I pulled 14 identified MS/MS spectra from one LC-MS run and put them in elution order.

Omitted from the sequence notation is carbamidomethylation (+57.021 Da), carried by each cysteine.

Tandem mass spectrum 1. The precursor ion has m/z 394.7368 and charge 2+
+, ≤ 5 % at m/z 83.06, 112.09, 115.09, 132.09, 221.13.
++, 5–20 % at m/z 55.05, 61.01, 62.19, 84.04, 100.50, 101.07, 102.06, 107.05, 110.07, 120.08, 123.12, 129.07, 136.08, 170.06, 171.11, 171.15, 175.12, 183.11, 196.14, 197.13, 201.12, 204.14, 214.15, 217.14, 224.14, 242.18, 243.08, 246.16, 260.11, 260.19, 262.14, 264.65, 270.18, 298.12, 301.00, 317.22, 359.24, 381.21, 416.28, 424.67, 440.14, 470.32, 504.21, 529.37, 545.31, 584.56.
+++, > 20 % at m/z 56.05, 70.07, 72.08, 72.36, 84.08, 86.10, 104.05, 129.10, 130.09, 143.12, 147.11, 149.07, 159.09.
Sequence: MQLVGLK
Reliability: 99%
Molecular formula: C35H65N9O9S | Calculated mass: 787.4626 Da | Observed mass: 787.459 Da
Annotated peaks: V immonium (72.08); Q-NH3 immonium (84.04); K-NH3 immonium (84.08); L/I immonium (86.10); Q immonium (101.07); M immonium (104.05); y1-H2O (129.10); y1-NH3 (130.09); y1 (147.11); y2-H2O (242.18); b2-NH3 (243.08); b2 (260.11); y2 (260.19); LVG internal (270.18); y3 (317.22); y4 (416.28); y5 (529.37)

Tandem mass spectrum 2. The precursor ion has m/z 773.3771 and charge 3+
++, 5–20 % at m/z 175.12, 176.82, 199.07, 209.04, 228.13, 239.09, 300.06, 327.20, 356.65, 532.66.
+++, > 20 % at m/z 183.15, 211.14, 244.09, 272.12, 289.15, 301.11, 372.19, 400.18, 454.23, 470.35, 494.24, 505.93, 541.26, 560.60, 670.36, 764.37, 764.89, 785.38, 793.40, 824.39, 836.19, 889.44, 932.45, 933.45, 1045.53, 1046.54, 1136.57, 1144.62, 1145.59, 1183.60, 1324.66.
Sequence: SGPIADIHTNEPVGHGVNNSFR
Reliability: 90%
Molecular formula: C99H152N32O33 | Calculated mass: 2317.1200 Da | Observed mass: 2317.109 Da
Annotated peaks: y1 (175.12); y9²⁺ (494.24); b6 (541.26); y14²⁺ (764.37); y7 (793.40); y15-NH3²⁺ (824.39); y16²⁺ (889.44); y11 (1183.60)

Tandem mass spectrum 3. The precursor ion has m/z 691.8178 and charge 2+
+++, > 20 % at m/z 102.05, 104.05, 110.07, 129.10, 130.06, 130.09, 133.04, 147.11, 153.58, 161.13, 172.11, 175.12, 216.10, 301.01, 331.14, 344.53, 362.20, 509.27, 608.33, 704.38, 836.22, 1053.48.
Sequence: QAMCFHVFGGTK
Reliability: 90%
Molecular formula: C61H91N17O16S2 | Calculated mass: 1381.6271 Da | Observed mass: 1381.621 Da
Annotated peaks: M immonium (104.05); H immonium (110.07); y1-H2O (129.10); y1-NH3 (130.09); C(cam) immonium (133.04); y1 (147.11); a2 (172.11); GGT internal (216.10); b3 (331.14); y4 (362.20); y5 (509.27); y6 (608.33)

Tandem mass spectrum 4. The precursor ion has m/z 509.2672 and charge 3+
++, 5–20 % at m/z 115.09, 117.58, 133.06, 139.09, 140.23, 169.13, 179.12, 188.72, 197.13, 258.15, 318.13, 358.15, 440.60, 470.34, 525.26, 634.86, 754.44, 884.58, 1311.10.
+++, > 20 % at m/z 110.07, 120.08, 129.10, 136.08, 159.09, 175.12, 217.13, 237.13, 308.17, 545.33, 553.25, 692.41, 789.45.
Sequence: VHAMNPSPFSGLLR
Reliability: 99%
Molecular formula: C68H108N20O18S | Calculated mass: 1524.7871 Da | Observed mass: 1524.780 Da
Annotated peaks: H immonium (110.07); F immonium (120.08); y1 (175.12); b2 (237.13); SGL internal (258.15); b3 (308.17); a5 (525.26); y5 (545.33); b5 (553.25); y6 (692.41); y7 (789.45)

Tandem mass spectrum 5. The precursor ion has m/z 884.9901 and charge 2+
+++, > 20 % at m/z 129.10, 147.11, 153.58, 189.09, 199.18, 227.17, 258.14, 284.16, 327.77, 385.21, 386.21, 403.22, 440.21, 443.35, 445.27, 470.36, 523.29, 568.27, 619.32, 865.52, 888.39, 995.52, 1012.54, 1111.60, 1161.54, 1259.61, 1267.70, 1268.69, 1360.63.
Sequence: STITVGVVQPNIDQAVK
Reliability: 90%
Molecular formula: C77H133N21O26 | Calculated mass: 1767.9731 Da | Observed mass: 1767.966 Da
Annotated peaks: y1-H2O (129.10); y1 (147.11); b2 (189.09); b3-H2O (284.16); b4-H2O (385.21); b4 (403.22); PNID internal (440.21); y4 (445.27); PNIDQ internal (568.27); y9-NH3 (995.52); y9 (1012.54); y10 (1111.60); y12 (1267.70)

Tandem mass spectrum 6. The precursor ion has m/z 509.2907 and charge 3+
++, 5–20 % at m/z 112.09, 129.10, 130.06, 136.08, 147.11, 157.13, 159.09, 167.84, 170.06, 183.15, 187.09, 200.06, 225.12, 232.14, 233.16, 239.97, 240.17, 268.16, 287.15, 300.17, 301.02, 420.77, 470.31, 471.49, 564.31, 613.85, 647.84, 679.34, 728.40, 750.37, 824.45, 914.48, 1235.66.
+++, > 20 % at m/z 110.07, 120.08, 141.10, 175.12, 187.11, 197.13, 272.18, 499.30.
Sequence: LWVFRPIDPVQR
Reliability: 90%
Molecular formula: C73H112N20O16 | Calculated mass: 1524.8565 Da | Observed mass: 1524.850 Da
Annotated peaks: R-NH3 immonium (112.09); F immonium (120.08); W immonium (159.09); y1 (175.12); a2 (272.18); b2 (300.17); y4 (499.30); y9²⁺ (564.31); y10²⁺ (613.85); y7 (824.45)

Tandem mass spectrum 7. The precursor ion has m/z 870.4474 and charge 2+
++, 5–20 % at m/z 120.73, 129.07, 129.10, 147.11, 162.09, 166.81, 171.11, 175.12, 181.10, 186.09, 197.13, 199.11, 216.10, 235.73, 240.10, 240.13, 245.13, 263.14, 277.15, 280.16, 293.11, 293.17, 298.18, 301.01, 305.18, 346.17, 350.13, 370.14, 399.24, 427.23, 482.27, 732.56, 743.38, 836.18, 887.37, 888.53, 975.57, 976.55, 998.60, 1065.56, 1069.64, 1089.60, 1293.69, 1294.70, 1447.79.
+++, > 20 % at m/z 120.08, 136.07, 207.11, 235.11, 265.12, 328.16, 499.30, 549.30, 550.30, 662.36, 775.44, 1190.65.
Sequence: YEGSLTNSLIYPLNR
Reliability: 99%
Molecular formula: C78H122N20O25 | Calculated mass: 1738.8890 Da | Observed mass: 1738.880 Da
Annotated peaks: Y immonium (136.07); y1 (175.12); a2 (265.12); b2 (293.11); b3 (350.13); y4-NH3 (482.27); y4 (499.30); y5 (662.36); y6 (775.44); y7 (888.53); y8 (975.57); y9 (1089.60); y10 (1190.65); y13 (1447.79)

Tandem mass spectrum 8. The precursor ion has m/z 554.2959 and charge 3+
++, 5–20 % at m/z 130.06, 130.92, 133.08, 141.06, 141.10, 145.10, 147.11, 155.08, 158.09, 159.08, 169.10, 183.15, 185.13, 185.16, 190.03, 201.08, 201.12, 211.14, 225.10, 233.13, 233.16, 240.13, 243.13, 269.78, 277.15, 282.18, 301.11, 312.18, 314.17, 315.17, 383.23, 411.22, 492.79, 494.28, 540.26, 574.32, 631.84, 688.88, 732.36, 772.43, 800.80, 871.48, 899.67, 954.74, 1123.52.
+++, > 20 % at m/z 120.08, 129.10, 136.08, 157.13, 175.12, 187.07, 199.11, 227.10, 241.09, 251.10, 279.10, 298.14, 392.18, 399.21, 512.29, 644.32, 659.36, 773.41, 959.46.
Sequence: EGVLDYLVKPVEGDK
Reliability: 99%
Molecular formula: C75H121N17O25 | Calculated mass: 1659.8720 Da | Observed mass: 1659.866 Da
Annotated peaks: y1-H2O (129.10); Y immonium (136.08); y1 (147.11); a2 (159.08); b2 (187.07); y9²⁺ (492.79); y10²⁺ (574.32); y6 (644.32); y7 (772.43); y8 (871.48)

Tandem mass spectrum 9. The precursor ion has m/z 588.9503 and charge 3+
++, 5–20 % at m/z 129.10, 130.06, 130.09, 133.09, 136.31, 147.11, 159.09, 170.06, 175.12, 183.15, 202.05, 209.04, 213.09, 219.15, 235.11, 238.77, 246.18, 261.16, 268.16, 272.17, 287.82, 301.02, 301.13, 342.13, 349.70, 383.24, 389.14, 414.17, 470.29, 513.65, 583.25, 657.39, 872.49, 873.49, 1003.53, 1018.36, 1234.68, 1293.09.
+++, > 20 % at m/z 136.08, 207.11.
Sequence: YAPDEWMTFQIHVK
Reliability: 90%
Molecular formula: C83H117N19O22S | Calculated mass: 1763.8341 Da | Observed mass: 1763.829 Da
Annotated peaks: y1-H2O (129.10); y1-NH3 (130.09); Y immonium (136.08); y1 (147.11); W immonium (159.09); a2 (207.11); PD internal (213.09); b2 (235.11); y2 (246.18); PDE internal (342.13); y3 (383.24); y7 (872.49); y7 iso1 (873.49); y8 (1003.53)

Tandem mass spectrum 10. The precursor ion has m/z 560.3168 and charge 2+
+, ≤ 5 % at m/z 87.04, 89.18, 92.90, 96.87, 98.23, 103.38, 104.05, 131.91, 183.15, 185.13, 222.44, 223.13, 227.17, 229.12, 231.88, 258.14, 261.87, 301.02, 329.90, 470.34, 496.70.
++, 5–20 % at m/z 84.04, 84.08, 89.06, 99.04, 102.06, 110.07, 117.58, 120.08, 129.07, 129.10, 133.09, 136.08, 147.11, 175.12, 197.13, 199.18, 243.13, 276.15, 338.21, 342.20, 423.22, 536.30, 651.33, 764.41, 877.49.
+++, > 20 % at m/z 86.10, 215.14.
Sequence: EILLDLFEK
Reliability: 99%
Molecular formula: C53H86N10O16 | Calculated mass: 1118.6223 Da | Observed mass: 1118.619 Da
Annotated peaks: E-H2O immonium (84.04); K-NH3 immonium (84.08); L/I immonium (86.10); a1 (102.06); F immonium (120.08); y1-H2O (129.10); y1 (147.11); IL-CO internal (199.18); a2 (215.14); IL internal (227.17); LD internal (229.12); b2 (243.13); y2-H2O (258.14); y2 (276.15); b3-H2O (338.21); LLD internal (342.20); y3 (423.22); y4 (536.30); y5 (651.33); y6 (764.41); y7 (877.49)

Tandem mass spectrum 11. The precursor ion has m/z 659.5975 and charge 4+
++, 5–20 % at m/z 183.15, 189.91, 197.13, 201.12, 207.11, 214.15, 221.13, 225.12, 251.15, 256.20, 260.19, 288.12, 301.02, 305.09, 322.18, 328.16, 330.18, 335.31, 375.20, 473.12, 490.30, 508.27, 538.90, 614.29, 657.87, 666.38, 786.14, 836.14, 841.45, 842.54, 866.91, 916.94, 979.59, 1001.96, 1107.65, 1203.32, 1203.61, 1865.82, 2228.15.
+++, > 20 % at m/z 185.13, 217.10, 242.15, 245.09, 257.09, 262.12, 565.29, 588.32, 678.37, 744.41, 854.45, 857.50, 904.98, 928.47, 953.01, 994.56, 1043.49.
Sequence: FNIQLDPTFVESHIHLGVLHYR
Reliability: 90%
Molecular formula: C123H183N33O32 | Calculated mass: 2634.3707 Da | Observed mass: 2634.361 Da
Annotated peaks: b2-NH3 (245.09); b2 (262.12); b3 (375.20); y4 (588.32); y11-NH3²⁺ (657.87); y11²⁺ (666.38); y6 (744.41); y7 (857.50); y16²⁺ (953.01); y8 (994.56); y9 (1107.65)

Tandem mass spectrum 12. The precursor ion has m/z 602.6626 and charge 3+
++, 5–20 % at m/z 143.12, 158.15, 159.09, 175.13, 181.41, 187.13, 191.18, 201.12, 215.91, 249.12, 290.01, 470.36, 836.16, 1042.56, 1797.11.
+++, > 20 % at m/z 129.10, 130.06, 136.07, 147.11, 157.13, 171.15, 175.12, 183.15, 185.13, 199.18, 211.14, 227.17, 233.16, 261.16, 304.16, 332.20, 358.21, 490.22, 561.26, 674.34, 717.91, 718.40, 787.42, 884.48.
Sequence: ALFLAFTGTPLIAGEER
Reliability: 99%
Molecular formula: C84H132N20O24 | Calculated mass: 1804.9723 Da | Observed mass: 1804.966 Da
Annotated peaks: a2 (157.13); y1 (175.12); PL-CO internal (183.15); b2 (185.13); LI-CO internal (199.18); PL internal (211.14); LI internal (227.17); LF-CO internal (233.16); FT internal (249.12); LF internal (261.16); y2 (304.16); b3 (332.20); y4 (490.22); y5 (561.26); y6 (674.34); y7 (787.42); y8 (884.48); y10 (1042.56)

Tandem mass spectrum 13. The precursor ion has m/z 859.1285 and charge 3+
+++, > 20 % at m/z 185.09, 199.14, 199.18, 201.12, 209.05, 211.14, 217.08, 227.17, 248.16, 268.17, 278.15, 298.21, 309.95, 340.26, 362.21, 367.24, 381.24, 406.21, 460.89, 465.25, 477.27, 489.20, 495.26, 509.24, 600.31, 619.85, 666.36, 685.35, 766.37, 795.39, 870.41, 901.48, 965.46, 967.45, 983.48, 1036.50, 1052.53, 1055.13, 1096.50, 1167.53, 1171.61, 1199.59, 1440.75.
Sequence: LLLIASENFASPAVLAAQGSLM[+15.9949]TNK
Reliability: 90%
Molecular formula: C114H191N29O36S | Calculated mass: 2574.3727 Da | Observed mass: 2574.364 Da
Annotated peaks: a2 (199.18); b2 (227.17); PAV internal (268.17); LIA internal (298.21); b3 (340.26); y3 (362.21); y4 (509.24); y7 (766.37); y9 (965.46); y10 (1036.50)

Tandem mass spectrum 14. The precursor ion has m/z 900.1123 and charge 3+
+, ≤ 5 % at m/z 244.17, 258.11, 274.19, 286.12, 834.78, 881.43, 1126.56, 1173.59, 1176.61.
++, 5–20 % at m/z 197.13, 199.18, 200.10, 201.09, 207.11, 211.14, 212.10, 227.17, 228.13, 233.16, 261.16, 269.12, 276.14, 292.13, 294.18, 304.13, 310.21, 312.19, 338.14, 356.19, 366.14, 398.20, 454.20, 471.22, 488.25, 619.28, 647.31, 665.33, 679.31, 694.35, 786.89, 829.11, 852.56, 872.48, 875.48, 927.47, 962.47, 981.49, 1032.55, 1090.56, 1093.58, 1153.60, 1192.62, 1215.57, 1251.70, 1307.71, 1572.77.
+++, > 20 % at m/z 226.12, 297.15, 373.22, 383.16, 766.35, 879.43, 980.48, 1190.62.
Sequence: LFSSFFTPQAPGGGNPLTLFMDPTR
Reliability: 90%
Molecular formula: C125H184N30O35S | Calculated mass: 2697.3261 Da | Observed mass: 2697.315 Da
Annotated peaks: QA internal (200.10); PL internal (211.14); NP internal (212.10); PQ internal (226.12); a2 (233.16); b2 (261.16); GNP internal (269.12); GGGN internal (286.12); PLT-H2O internal (294.18); PQA internal (297.15); PLT internal (312.19); y3-NH3 (356.19); y3 (373.22); PGGGN internal (383.16); TPQA internal (398.20); y4-NH3 (471.22); y4 (488.25); y5 (619.28); y6 (766.35); y15²⁺ (786.89); y7 (879.43); b8 (927.47); y8-H2O (962.47); y8 (980.48); y9 (1093.58); b10 (1126.56); y10-NH3 (1173.59); y10 (1190.62); y15 (1572.77)

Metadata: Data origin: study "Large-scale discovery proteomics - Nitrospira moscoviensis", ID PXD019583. Sample: Nitrospira moscoviensis. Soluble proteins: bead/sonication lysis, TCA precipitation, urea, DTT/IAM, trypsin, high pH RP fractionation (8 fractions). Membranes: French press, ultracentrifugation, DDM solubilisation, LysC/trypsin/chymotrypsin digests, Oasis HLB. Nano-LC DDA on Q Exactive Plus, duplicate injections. The sample: run type: fraction series; strain: M-1; genome: NZ_CP011801.1; material: cells; medium: NOB mineral salts medium with nitrite; setting: membrane bioreactor, steady state; extract: soluble protein fraction, high pH reversed-phase fractionated; fraction: high pH fraction 8. The protease used was trypsin.